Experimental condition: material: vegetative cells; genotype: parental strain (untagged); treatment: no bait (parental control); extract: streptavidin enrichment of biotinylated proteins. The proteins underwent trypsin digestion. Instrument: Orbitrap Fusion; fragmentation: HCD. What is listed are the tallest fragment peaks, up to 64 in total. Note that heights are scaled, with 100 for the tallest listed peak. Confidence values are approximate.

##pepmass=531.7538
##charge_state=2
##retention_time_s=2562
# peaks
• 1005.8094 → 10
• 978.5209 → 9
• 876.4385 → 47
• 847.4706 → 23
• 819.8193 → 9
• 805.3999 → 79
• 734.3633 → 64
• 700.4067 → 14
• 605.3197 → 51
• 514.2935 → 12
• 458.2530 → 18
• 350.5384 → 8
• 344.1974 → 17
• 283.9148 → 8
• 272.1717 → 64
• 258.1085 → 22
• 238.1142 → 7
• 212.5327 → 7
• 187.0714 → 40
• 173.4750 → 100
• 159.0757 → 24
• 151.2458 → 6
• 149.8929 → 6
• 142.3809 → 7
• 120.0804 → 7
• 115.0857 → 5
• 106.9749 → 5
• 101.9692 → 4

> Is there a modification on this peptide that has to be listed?
No reportable modification.

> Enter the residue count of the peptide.
The peptide is 9 residues long.

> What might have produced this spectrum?
DAAAEFWPR (confidence 0.99)

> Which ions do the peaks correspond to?
immonium F = 120.0804 | a2 = 159.0757 | b2 = 187.0714 | b3 = 258.1085 | y2 = 272.1717 | y3 = 458.2530 | y4 = 605.3197 | y5 = 734.3633 | y6 = 805.3999 | y7 = 876.4385

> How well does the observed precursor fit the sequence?
From the calculated m/z, 531.7538, an error of 0.0 ppm follows.

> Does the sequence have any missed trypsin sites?
No missed sites.